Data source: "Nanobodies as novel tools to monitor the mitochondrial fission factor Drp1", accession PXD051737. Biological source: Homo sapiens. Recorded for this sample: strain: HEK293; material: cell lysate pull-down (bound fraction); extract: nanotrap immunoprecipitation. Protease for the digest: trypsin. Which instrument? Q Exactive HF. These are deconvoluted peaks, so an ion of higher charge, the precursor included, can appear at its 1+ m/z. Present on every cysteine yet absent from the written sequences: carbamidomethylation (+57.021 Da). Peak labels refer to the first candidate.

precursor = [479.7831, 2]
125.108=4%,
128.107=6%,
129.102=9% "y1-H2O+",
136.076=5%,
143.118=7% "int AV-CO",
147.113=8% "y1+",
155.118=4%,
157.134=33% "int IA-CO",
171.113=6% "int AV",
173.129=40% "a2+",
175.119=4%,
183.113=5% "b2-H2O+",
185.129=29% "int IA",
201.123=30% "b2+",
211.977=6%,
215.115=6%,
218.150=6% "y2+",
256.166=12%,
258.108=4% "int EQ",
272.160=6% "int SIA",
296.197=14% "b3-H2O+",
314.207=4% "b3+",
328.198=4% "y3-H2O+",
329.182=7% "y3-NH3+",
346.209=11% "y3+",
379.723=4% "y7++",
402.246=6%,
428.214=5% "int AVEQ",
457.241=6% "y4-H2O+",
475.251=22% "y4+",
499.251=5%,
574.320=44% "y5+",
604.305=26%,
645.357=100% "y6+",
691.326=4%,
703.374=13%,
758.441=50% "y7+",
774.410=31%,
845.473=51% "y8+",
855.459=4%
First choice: LSIAVEQAK
Estimated probability: 99%
Intensity explained: 79%; Organism: Homo sapiens; Observed mass: 957.552 Da; Order taken from the database: none